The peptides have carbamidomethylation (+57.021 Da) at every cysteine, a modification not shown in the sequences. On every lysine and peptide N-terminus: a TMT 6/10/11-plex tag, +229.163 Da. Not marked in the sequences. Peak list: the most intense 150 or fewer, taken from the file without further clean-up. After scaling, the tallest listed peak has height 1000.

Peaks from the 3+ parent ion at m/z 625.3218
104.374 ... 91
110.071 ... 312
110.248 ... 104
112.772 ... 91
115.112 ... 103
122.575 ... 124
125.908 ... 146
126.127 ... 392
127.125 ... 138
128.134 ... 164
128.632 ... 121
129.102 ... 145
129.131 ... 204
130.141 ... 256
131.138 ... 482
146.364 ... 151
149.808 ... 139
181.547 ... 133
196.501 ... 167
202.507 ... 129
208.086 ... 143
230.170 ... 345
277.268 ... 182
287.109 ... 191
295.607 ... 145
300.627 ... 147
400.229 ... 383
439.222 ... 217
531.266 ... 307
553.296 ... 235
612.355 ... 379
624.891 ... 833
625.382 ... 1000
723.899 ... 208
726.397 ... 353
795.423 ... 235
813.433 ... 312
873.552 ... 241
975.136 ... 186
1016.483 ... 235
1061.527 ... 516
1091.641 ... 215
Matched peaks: 110.071: imm(H); 126.127: tag reporter; 127.125: tag reporter; 128.134: tag reporter; 129.131: tag reporter; 130.141: tag reporter; 131.138: tag reporter; 230.170: whole tag; 400.229: y3; 531.266: y9^2; 612.355: b4; 726.397: b5; 795.423: b6-H2O; 813.433: b6; 1061.527: y9
Top hit: APVDNSPGPSHWPQR
Assignment confidence: 0.90
Formula: C80[13C]4H125N24[15N]O24; Calculated monoisotopic mass: 1872.9434 Da; Mass error: +0.1 ppm; Share of listed intensity explained: 45%; Bonds covered: 4 of 14; Measured neutral mass: 1872.944 Da

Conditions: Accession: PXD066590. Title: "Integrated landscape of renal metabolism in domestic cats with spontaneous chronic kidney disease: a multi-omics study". Source species: Felis catus. Recorded for this sample: material: kidney medulla. Protease used: trypsin. The spectra were recorded on Orbitrap Fusion Lumos.